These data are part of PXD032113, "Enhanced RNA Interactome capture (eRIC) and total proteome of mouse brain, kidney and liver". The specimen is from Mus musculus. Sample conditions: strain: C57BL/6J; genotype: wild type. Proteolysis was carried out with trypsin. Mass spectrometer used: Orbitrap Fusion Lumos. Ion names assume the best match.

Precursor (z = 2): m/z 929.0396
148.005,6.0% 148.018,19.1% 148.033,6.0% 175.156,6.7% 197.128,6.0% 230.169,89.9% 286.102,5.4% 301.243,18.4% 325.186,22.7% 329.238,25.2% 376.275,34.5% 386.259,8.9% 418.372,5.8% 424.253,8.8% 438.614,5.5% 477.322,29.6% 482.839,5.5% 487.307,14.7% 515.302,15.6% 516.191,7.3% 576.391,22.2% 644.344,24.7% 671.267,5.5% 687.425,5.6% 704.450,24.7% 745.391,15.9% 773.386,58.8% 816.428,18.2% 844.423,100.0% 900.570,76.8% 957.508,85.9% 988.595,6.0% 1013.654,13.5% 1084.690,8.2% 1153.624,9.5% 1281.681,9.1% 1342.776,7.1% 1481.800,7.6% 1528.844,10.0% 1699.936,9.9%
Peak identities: 844.42 [b6] | 230.17 [cleaved tag] | 957.51 [b7] | 900.57 [y6] | 773.39 [b5] | 376.28 [y1] | 477.32 [y2] | 329.24 [b1] | 704.45 [y4] | 644.34 [b4] | 325.19 [int(PVQ)] | 576.39 [y3] | 301.24 [a1] | 816.43 [a6] | 745.39 [a5] | 515.30 [b3] | 487.31 [a3] | 1013.65 [y7] | 1528.84 [y12] | 1153.62 [b9] | 1281.68 [b10] | 386.26 [b2] | 424.25 [int(PVQV)] | 1084.69 [y8] | 1481.80 [b12] | 1342.78 [y10] | 197.13 [int(PV)] | 687.43 [y4-NH3]
Ranking:
#1 [TMT6plex]-VGEEEALPVQVTK[TMT6plex] 99%
Elemental formula: C77[13C]8H143N17[15N]2O26
Theoretical neutral mass: 1856.0661 Da
Matched intensity: 90%
Bond coverage: 11 of 12
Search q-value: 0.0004
Protein's organism: Mus musculus